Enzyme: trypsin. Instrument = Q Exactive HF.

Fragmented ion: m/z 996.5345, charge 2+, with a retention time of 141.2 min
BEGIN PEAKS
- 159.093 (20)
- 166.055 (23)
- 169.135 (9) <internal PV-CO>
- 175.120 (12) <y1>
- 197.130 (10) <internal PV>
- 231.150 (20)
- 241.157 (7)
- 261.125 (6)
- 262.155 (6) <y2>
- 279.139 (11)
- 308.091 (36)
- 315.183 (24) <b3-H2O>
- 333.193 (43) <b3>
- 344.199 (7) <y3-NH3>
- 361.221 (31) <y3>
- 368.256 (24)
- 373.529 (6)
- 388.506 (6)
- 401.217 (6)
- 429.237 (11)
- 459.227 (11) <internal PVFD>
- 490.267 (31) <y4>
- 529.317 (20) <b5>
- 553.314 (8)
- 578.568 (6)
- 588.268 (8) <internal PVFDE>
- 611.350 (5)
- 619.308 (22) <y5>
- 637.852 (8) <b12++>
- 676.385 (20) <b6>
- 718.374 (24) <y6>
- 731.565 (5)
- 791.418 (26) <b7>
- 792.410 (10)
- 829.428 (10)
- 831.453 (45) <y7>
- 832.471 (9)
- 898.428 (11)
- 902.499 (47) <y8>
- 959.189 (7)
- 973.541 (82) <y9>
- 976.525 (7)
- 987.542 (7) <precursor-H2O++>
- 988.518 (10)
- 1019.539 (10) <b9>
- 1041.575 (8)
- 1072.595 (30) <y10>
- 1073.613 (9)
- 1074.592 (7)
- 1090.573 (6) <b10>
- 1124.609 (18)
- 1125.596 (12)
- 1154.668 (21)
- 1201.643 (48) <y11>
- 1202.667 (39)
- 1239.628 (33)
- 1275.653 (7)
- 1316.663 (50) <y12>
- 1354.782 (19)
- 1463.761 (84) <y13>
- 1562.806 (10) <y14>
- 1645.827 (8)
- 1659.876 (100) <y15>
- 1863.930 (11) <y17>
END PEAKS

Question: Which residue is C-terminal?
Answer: Arginine, symbol R.

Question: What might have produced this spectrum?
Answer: KGFPVFDEVAALVEEVSR (confident, 99%)

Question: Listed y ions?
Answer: y1, y2, y3, y4, y5, y6, y7, y8, y9, y10, y11, y12, y13, y14, y15 and y17.

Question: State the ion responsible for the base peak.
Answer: What appears at m/z 1659.876 is y15, namely the last 15 residues (PVFDEVAALVEEVSR), charge 1+.

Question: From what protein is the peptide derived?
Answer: Putative selenoprotein t/w/m 3 (A0A4D5RKA7, Ixodes scapularis), residues 48 to 65 (other genes whose proteins hold it: 1).

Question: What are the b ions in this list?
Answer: b3, b5, b6, b7, b9, b10 and b12.